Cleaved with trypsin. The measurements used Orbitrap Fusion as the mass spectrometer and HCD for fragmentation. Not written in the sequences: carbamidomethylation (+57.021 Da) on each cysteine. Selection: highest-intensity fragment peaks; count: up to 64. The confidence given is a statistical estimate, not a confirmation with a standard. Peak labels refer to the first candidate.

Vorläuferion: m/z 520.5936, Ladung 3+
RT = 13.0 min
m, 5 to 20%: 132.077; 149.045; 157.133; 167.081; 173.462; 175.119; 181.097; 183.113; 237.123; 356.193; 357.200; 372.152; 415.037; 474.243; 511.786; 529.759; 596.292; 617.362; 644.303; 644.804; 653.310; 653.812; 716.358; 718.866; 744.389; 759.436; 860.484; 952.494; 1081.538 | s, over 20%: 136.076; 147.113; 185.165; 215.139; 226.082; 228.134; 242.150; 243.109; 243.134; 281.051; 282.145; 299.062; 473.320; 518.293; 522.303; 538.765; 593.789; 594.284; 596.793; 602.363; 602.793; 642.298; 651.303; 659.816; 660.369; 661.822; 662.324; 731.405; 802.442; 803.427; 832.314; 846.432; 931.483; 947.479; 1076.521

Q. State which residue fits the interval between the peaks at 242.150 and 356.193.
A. Peak-to-peak difference 114.043; matches asparagine (N), residue mass 114.043.

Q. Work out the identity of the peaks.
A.
147.113 y1
242.150 b3
356.193 b4
357.200 y6-H2O^2+
372.152 internal-NQE
473.320 y4
474.243 y8^2+
529.759 y9-H2O^2+
538.765 y9^2+
593.789 y10-H2O^2+
594.284 y10-NH3^2+
602.363 y5
602.793 y10^2+
651.303 y11-NH3^2+
659.816 y11^2+
716.358 y12^2+
731.405 y6
846.432 y7
947.479 y8
1076.521 y9

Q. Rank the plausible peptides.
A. {"GAINQETDEEGLRK": 0.99}

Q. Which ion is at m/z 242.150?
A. m/z 242.150 = b3; the first 3 residues (GAI), charge 1+.

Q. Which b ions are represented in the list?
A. b3 and b4.

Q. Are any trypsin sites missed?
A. 1 missed, following R13.

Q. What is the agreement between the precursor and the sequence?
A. The m/z should be 520.5935 in theory, so the error is +0.2 ppm.